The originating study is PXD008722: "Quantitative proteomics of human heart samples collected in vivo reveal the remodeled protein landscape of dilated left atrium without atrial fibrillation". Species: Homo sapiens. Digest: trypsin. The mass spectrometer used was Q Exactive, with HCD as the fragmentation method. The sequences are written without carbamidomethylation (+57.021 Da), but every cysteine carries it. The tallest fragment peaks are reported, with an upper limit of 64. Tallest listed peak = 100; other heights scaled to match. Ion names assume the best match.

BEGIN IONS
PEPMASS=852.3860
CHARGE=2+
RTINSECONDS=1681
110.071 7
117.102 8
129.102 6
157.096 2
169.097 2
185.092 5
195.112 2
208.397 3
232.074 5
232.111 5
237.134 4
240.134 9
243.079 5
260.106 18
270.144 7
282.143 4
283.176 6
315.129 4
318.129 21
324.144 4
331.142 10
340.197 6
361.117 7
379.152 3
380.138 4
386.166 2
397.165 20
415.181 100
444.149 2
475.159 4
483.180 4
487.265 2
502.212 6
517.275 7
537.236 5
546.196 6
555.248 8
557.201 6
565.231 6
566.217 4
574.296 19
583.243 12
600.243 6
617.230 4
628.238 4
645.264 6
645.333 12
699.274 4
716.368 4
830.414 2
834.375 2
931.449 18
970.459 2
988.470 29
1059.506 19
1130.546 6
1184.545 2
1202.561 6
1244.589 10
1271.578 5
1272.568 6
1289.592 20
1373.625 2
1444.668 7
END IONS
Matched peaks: int(SP-CO) at 157.096, int(SP) at 185.092, int(PP) at 195.112, int(CA) at 232.074, a2 at 232.111, b2 at 260.106, int(SPP) at 282.143, int(PGK) at 283.176, int(AEN) at 315.129, y3 at 318.129, b3 at 331.142, int(GPGK) at 340.197, int(CAE) at 361.117, int(AENA) at 386.166, y4 at 415.181, int(CAEN) at 475.159, y5 at 502.212, int(PGKFS) at 517.275, b5-NH3 at 557.201, b6-NH3 at 628.238, b6 at 645.264, b7-NH3 at 699.274, y9 at 931.449, y10-H2O at 970.459, y10 at 988.470, y11 at 1059.506, y12 at 1130.546, b12-H2O at 1184.545, b12 at 1202.561, y13 at 1244.589, b13-H2O at 1271.578, b13-NH3 at 1272.568, b13 at 1289.592, y14 at 1373.625, y15 at 1444.668
Assignment: VCAENAAGPGKFSPPSD 0.99
Chemical formula: C72H110N20O26S
Intensity explained: 67%
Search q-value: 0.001
Protein: Titin (TTN, Q8WZ42)
Protein positions: 15903-15919
Taxon: Homo sapiens
Peptide ends: one end was not made by the enzyme